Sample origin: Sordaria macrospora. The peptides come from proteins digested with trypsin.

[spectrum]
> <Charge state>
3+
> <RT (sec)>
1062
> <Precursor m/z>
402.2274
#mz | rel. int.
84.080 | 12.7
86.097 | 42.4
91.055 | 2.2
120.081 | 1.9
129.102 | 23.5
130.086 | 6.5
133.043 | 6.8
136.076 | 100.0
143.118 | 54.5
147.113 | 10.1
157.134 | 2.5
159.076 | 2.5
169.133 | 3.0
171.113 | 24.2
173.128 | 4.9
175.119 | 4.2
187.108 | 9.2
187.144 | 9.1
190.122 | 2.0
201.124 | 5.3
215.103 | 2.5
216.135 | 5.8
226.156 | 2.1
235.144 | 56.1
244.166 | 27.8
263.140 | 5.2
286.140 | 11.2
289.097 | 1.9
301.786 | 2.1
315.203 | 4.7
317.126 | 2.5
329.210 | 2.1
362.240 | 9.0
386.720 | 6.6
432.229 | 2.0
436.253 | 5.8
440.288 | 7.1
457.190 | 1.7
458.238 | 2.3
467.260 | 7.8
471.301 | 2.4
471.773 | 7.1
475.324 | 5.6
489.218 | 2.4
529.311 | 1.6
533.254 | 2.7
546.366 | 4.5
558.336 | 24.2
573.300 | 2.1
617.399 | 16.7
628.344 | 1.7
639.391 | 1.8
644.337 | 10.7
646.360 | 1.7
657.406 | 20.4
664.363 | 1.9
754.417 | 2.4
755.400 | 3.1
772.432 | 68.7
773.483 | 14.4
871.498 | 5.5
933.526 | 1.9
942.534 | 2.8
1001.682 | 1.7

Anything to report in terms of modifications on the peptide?
Yes, it is modified: carbamidomethylation on C4.

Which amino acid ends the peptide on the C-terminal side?
It is lysine (K).

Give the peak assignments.
84.08 (imm K-17); 86.10 (imm L/I); 129.10 (y1-18); 130.09 (y1-17); 133.04 (imm C(cam)); 147.11 (y1); 173.13 (a2); 201.12 (b2); 244.17 (a3); 289.10 (internal-AC(cam)G); 317.13 (internal-C(cam)GV); 362.24 (y3); 467.26 (y9^2); 475.32 (y4); 489.22 (b5); 546.37 (y5); 617.40 (y6); 773.48 (y8); 933.53 (y9)

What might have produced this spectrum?
LSAC(cam)GVAAISKK 0.99

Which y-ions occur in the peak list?
y1, y3, y4, y5, y6, y8 and y9.

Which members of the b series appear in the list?
b2 and b5.

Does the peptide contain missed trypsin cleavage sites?
1 missed, following K11.

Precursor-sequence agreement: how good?
By calculation the m/z is 402.2288, which means an error of -3.5 ppm.